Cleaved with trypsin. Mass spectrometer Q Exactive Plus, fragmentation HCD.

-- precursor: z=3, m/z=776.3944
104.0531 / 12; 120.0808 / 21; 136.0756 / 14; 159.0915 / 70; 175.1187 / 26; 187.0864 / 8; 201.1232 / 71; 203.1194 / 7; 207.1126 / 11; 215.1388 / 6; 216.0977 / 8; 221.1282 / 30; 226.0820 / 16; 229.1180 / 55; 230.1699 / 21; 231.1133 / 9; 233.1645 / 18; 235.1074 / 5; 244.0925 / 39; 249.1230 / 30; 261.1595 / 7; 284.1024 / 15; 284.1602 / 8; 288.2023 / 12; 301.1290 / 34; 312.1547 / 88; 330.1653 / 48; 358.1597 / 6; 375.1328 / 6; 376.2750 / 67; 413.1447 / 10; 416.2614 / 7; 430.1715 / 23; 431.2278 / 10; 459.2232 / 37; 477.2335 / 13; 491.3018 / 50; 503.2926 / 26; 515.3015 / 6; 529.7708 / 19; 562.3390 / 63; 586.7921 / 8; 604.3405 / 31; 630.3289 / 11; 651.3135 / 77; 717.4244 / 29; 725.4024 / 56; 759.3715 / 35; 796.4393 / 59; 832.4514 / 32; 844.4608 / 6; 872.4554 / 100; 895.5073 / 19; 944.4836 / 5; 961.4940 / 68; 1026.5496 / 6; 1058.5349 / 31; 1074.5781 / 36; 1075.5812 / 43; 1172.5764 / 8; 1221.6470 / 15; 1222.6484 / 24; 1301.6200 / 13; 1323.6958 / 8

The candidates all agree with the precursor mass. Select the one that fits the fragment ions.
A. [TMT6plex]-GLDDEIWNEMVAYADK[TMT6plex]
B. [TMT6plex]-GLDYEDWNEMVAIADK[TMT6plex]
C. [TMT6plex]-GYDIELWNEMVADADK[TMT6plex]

A, [TMT6plex]-GLDDEIWNEMVAYADK[TMT6plex]. A count of matched b and y ions gives 14 for A, 4 for B and 3 for C.

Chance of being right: 0.99
Marked peaks: 376.2750: y1, 491.3018: y2, 562.3390: y3, 725.4024: y4, 796.4393: y5, 895.5073: y6, 1026.5496: y7, 515.3015: b3, 630.3289: b4, 759.3715: b5, 872.4554: b6, 1058.5349: b7, 1172.5764: b8, 1301.6200: b9, 844.4608: a6, 358.1597: DEI internal, 375.1328: NEM internal, 430.1715: WNE internal, 104.0531: M immonium, 136.0756: Y immonium, 159.0915: W immonium, 230.1699: cleaved tag